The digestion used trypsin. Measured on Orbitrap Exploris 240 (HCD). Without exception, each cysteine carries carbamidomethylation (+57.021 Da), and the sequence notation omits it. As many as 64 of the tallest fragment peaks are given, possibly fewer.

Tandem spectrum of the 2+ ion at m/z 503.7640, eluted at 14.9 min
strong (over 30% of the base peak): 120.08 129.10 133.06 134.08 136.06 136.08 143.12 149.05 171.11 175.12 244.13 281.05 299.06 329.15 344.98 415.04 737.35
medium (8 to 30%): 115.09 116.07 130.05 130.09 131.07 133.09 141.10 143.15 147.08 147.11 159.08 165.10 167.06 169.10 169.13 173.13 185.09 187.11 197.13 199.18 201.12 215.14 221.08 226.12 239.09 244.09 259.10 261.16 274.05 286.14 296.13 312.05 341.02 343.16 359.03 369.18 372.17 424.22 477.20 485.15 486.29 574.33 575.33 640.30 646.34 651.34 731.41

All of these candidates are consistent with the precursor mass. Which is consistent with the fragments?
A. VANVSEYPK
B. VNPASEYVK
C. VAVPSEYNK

C, sequence VAVPSEYNK. Compare the matched b and y ions: 2 for A, 1 for B and 7 for C.

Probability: 99%
Matched peaks:
m/z 147.11: y1
m/z 261.16: y2
m/z 424.22: y3
m/z 640.30: y5
m/z 737.35: y6
m/z 369.18: y6++
m/z 171.11: b2
m/z 129.10: y1-H2O
m/z 130.09: y1-NH3
m/z 244.13: y2-NH3
m/z 143.12: a2
m/z 477.20: int. PSEY
m/z 136.08: Imm-Y